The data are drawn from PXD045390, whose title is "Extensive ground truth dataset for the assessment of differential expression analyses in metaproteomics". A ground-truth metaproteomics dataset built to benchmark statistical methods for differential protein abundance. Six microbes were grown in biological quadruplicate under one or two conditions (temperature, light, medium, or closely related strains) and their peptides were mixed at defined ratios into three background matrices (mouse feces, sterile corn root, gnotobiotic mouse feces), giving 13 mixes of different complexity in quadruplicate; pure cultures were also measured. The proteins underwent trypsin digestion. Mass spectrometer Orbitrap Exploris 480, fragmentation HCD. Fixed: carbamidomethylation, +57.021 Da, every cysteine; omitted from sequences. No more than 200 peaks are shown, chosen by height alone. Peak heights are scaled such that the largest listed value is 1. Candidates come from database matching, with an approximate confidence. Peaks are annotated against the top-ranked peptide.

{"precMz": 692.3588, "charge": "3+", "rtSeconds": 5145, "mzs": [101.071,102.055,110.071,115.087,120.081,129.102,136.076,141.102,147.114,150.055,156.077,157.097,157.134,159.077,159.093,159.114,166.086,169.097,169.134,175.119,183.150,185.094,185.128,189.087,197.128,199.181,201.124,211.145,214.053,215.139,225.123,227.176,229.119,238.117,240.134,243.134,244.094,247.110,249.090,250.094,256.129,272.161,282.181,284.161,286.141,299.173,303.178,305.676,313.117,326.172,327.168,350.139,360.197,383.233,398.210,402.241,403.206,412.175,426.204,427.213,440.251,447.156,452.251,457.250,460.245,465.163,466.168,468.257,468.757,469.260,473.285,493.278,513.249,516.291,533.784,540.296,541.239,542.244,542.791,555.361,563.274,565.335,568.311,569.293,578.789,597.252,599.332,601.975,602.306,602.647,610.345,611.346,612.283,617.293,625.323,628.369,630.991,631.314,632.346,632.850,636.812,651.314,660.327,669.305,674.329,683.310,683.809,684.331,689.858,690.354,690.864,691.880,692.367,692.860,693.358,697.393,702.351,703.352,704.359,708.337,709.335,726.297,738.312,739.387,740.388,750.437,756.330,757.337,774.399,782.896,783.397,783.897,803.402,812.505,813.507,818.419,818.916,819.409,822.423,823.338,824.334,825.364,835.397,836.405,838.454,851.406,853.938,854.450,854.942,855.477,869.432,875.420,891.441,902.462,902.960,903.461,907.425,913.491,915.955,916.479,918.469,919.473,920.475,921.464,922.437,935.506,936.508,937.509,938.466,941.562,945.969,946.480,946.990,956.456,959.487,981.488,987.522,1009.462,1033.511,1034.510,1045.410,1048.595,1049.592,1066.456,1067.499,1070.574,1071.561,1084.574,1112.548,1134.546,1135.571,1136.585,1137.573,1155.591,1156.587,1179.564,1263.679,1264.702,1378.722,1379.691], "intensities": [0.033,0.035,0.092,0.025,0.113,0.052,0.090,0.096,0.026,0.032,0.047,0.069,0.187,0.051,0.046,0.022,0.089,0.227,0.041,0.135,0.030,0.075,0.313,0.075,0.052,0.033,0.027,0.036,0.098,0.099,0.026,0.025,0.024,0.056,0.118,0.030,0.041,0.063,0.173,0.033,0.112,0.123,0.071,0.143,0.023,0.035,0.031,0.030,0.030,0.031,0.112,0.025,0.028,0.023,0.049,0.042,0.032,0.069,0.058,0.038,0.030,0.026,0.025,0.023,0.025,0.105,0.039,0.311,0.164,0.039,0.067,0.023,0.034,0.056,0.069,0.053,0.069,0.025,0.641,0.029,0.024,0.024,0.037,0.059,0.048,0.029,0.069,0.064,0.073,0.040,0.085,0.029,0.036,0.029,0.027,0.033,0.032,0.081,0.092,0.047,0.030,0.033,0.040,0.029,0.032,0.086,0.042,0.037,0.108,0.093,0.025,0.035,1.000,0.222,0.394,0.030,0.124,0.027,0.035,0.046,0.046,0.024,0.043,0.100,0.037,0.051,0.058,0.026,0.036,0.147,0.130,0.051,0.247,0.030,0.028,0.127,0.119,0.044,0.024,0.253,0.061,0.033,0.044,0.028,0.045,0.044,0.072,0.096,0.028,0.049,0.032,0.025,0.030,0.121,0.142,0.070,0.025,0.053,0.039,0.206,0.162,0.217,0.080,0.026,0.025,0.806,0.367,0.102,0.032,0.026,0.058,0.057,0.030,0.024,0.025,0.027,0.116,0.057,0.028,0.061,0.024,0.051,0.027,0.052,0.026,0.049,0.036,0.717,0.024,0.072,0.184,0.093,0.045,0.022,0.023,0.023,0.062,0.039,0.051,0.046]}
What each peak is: 175.119 [y1+], 303.178 [y2+], 402.241 [y3+], 473.285 [y4+], 610.345 [y5+], 305.676 [y5++], 739.387 [y6+], 838.454 [y7+], 935.506 [y8+], 468.257 [y8++], 1048.595 [y9+], 568.311 [y10++], 1263.679 [y12+], 632.346 [y12++], 1378.722 [y13+], 689.858 [y13++], 782.896 [y14++], 818.419 [y15++], 853.938 [y16++], 902.462 [y17++], 601.975 [y17+++], 945.969 [y18++], 630.991 [y18+++], 981.488 [y19++], 185.128 [b2+], 272.161 [b3+], 440.251 [b5+], 918.469 [y8-NH3+], 516.291 [y9-NH3++], 493.278 [b6-H2O+], 851.406 [b9-H2O+], 922.437 [b10-H2O+], 1009.462 [b11-H2O+], 157.134 [a2+], 238.117 [internal ASP-H2O], 240.134 [internal PAA], 244.094 [internal DGA], 256.129 [internal ASP], 299.173 [internal AVQ], 326.172 [internal PVE], 327.168 [internal ASPA], 541.239 [internal PAAWD], 101.071 [imm(Q)], 102.055 [imm(E)], 110.071 [imm(H)], 159.093 [imm(W)], 468.757 [y8++ isotope], 469.260 [y8++ 2nd isotope], 542.244 [internal PAAWD isotope], 602.306 [y17+++ isotope], 611.346 [y5+ isotope], 632.850 [y12++ isotope], 690.354 [y13++ isotope], 740.388 [y6+ isotope], 783.397 [y14++ isotope], 783.897 [y14++ 2nd isotope], 818.916 [y15++ isotope], 902.960 [y17++ isotope], 903.461 [y17++ 2nd isotope], 936.508 [y8+ isotope], 937.509 [y8+ 2nd isotope], 1049.592 [y9+ isotope]
Best hit: LASPAAWDGASIPVEHAVQR, probability 99%
Mods: none; Formula: C92H143N27O28; Calculated mass: 2074.0596 Da; Mass error: -2.4 ppm; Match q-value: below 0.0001; Observed mass: 2074.055 Da; Residues whose order the peaks leave open: G9-A10